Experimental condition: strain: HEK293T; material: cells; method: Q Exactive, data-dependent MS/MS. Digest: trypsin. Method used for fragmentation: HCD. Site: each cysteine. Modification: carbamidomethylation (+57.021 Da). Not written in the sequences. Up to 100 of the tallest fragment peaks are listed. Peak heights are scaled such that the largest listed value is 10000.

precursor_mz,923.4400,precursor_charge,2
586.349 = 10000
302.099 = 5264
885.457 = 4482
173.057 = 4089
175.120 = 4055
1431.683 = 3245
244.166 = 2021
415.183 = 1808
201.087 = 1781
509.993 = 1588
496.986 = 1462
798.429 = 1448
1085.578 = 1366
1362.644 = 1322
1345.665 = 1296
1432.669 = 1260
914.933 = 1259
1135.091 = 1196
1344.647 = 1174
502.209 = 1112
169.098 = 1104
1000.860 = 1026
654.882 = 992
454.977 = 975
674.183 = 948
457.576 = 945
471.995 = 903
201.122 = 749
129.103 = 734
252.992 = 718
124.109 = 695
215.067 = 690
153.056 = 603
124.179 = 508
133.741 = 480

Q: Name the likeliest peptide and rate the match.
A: [Carbamyl]-EELSSGDSLSPDPWKR [near certain]

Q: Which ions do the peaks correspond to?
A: [(173.057, "b(1)"), (175.120, "y(1)"), (302.099, "b(2)"), (415.183, "b(3)"), (502.209, "b(4)"), (586.349, "y(4)"), (798.429, "y(6)"), (885.457, "y(7)"), (914.933, "prec-NH3(2+)"), (1085.578, "y(9)"), (1344.647, "y(12)"), (1431.683, "y(13)")]

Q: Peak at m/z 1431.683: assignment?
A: The ion at m/z 1431.683 is y(13), corresponding to the last 13 residues (SSGDSLSPDPWKR), charge 1+.

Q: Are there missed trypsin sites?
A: 1, on the C-terminal side of K15.

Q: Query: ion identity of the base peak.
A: The peak at m/z 586.349 is assigned to y(4), which represents the last 4 residues (PWKR), charge 1+.

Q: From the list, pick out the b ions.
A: b1, b2, b3 and b4.